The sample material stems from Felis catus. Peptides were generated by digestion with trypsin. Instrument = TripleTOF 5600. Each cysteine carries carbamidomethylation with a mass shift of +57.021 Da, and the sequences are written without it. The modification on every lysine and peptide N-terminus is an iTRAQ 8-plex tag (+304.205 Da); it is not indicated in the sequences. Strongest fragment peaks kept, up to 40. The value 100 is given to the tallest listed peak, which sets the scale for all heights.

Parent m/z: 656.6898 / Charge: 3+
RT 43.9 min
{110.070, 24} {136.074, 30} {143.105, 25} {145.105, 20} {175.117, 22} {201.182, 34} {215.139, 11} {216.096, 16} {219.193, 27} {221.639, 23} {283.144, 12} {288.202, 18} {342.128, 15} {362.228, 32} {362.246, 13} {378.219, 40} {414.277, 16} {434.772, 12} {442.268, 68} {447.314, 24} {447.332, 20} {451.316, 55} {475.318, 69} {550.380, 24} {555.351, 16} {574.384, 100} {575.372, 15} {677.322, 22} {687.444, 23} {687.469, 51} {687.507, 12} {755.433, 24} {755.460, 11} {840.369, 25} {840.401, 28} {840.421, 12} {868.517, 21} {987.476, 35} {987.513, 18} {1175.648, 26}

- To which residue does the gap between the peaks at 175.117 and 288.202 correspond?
  The step is 113.085; leucine or isoleucine (L/I) has residue mass 113.084 and matches it.

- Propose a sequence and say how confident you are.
  HIAELIFYMEELR
Certainty: secure, 99%
Next best: none

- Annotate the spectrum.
  immonium H = 110.070, immonium Y = 136.074, y1 = 175.117, b1^2 = 221.639, y2 = 288.202, b4^2 = 378.219, a1 = 414.277, b1 = 442.268, b2 = 555.351, y5 = 677.322, b4 = 755.433, y6 = 840.401, b5 = 868.517

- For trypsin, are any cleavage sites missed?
  No site was missed.

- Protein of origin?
  Nck-associated protein 1 (NCKAP1, A0ABI7Z1X5), residues 410 to 422.

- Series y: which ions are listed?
  y1, y2, y5 and y6.